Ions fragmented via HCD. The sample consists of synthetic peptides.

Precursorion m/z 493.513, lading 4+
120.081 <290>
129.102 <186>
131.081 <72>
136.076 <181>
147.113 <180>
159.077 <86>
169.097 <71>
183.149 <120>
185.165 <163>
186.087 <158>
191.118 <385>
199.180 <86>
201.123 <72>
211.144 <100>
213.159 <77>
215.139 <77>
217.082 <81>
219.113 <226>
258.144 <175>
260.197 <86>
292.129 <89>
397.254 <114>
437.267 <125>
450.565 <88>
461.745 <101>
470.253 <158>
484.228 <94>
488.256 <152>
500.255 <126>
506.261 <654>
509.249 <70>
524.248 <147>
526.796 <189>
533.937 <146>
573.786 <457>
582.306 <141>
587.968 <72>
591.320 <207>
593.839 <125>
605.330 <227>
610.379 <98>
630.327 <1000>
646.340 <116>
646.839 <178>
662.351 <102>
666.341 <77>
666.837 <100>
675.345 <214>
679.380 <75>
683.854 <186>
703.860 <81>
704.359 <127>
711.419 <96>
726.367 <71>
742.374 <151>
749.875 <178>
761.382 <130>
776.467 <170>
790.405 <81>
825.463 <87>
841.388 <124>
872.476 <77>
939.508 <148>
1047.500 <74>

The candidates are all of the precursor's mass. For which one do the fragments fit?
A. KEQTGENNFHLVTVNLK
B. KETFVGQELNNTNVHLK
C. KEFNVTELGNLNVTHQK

Answer: B

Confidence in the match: very high
Annotated peaks: F immonium = 120.081, y1-H2O = 129.102, y1 = 147.113, internal GQ = 186.087, b2 = 258.144, y2 = 260.197, y3 = 397.254, y8-NH3^2 = 461.745, y8^2 = 470.253, b4-H2O = 488.256, b4 = 506.261, y9^2 = 526.796, b10^2 = 573.786, y10-H2O^2 = 582.306, y10^2 = 591.320, b5 = 605.330, y5 = 610.379, y11-H2O^2 = 646.340, y11-NH3^2 = 646.839, b6 = 662.351, y12-NH3^2 = 675.345, y12^2 = 683.854, y6 = 711.419, b7 = 790.405, y7 = 825.463, y8 = 939.508